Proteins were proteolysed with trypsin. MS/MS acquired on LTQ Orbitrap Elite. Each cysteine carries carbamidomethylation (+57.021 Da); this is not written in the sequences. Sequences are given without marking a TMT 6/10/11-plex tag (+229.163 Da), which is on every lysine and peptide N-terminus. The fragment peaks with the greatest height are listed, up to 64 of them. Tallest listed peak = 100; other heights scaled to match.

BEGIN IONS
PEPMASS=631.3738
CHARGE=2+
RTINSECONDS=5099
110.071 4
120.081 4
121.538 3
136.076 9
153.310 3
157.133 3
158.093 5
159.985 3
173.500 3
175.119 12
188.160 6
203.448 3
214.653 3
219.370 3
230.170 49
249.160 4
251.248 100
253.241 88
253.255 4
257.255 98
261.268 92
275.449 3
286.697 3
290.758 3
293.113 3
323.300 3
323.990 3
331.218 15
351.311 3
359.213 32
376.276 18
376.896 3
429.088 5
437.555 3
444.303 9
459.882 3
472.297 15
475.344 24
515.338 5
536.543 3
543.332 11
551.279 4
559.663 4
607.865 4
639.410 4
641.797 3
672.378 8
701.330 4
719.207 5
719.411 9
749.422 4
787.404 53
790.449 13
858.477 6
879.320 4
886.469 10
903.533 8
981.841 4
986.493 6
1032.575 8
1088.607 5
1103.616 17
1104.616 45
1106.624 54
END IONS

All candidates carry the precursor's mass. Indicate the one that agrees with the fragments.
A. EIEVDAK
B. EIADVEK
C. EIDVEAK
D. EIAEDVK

Pick D, EIAEDVK.

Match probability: 0.98
Ions assigned: b5 (787.404), intact tag (230.170), b1 (359.213), y2 (475.344), y1 (376.276), a1 (331.218), b2 (472.297), y5 (790.449), b3 (543.332), b6 (886.469), a2 (444.303), y4 (719.411), y6 (903.533), b4 (672.378), a6 (858.477), a3 (515.338)